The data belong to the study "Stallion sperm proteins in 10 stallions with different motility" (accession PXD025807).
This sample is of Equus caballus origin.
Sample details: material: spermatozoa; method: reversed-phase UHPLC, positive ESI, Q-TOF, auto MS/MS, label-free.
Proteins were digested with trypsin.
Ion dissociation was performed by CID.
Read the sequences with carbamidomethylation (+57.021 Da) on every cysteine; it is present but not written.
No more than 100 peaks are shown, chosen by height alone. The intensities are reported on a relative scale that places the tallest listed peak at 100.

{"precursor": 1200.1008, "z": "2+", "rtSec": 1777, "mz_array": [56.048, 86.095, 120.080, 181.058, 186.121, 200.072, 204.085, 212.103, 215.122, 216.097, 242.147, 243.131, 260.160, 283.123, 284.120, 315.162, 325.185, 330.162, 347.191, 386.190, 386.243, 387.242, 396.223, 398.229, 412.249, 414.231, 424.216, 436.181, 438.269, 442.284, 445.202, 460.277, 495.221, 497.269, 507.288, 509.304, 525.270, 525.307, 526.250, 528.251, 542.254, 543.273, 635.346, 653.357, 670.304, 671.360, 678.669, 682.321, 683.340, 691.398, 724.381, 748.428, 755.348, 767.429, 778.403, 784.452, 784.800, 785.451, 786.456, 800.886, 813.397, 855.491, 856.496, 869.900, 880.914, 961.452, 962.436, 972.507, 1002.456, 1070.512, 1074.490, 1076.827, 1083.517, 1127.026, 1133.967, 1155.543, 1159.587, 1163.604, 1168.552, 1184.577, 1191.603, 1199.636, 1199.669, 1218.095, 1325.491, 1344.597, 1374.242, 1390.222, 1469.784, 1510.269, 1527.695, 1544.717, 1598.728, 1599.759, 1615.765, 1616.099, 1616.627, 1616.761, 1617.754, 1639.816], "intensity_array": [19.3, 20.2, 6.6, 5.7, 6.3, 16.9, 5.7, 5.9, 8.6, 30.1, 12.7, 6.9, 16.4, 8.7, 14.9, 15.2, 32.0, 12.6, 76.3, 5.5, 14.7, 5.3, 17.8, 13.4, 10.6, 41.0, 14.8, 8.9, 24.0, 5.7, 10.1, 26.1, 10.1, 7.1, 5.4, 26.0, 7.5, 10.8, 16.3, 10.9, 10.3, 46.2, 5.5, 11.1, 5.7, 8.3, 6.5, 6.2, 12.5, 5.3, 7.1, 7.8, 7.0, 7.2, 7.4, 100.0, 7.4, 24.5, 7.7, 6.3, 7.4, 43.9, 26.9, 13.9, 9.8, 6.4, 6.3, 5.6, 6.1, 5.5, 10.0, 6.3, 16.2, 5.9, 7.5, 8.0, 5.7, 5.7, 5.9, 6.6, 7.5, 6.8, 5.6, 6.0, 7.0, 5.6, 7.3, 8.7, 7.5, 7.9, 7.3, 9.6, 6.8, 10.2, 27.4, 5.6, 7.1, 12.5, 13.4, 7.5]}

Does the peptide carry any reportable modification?
Negative.

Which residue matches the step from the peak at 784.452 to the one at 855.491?
The spacing of 71.039 matches alanine (A), whose residue mass is 71.037.

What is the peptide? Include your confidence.
1. SLNVEPDGTGLTCSLAPNIISQL	99%

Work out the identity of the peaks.
86.095 = imm. L/I | 212.103 = PN internal | 216.097 = SQ internal | 242.147 = y2-H2O | 243.131 = y2-NH3 | 260.160 = y2 | 315.162 = b3 | 325.185 = PNI internal | 330.162 = y3-NH3 | 347.191 = y3 | 396.223 = b4-H2O | 414.231 = b4 | 438.269 = PNII internal | 460.277 = y4 | 525.270 = b5-H2O | 526.250 = b5-NH3 | 543.273 = b5 | 653.357 = PNIISQ internal | 755.348 = b7 | 767.429 = y7-NH3 | 784.452 = y7 | 785.451 = y7 isotope | 786.456 = y7 2nd isotope | 855.491 = y8 | 856.496 = y8 isotope | 1083.517 = b11 | 1184.577 = b12 | 1191.603 = precursor-NH3++ | 1344.597 = b13 | 1469.784 = y14-NH3 | 1527.695 = b15-NH3 | 1544.717 = b15 | 1598.728 = b16-NH3 | 1615.765 = b16 | 1616.761 = b16 isotope | 1617.754 = b16 2nd isotope

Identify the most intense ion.
The signal at m/z 784.452 corresponds to y7, namely the last 7 residues (PNIISQL), charge 1+.